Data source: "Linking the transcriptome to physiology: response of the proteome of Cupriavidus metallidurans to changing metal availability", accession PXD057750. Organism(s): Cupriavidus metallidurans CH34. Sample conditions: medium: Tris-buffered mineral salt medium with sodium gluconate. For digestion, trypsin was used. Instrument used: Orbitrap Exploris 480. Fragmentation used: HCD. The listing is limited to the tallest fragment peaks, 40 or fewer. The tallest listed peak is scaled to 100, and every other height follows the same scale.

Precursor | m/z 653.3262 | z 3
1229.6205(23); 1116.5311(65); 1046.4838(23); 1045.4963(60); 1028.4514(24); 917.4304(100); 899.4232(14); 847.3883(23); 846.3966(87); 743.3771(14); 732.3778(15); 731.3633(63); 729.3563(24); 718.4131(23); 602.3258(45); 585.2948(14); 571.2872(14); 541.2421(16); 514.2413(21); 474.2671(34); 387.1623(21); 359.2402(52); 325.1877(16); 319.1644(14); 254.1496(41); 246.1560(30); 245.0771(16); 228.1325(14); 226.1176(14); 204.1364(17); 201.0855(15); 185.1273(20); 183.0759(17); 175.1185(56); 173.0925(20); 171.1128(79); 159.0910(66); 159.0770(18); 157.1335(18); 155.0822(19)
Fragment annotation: 155.0822 int(TA-H2O); 157.1335 int(LA-CO); 159.0910 immonium W; 171.1128 b2; 173.0925 int(TA); 175.1185 y1; 183.0759 int(AE-H2O); 185.1273 int(LA); 201.0855 int(AE); 245.0771 int(DE); 246.1560 y2; 254.1496 b3-H2O; 325.1877 b4-H2O; 359.2402 y3; 474.2671 y4; 514.2413 y9-H2O^2+; 585.2948 y5-NH3; 602.3258 y5; 729.3563 b7; 731.3633 y6; 846.3966 y7; 899.4232 y8-H2O; 917.4304 y8; 1045.4963 y9; 1116.5311 y10; 1229.6205 y11
Call: GITAAEWLAQADEQDIAR, 99%
Modified residues: none
Calculated monoisotopic mass: 1956.9541 Da
Precursor error: +1.4 ppm
Explained intensity: 80%
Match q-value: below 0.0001
Protein match: Ribosomal RNA small subunit methyltransferase H (rsmH, Q1LIL8)
Protein's organism: Cupriavidus metallidurans
Measured neutral mass: 1956.957 Da
Residues the ladder does not order: G1-I2, T3-W7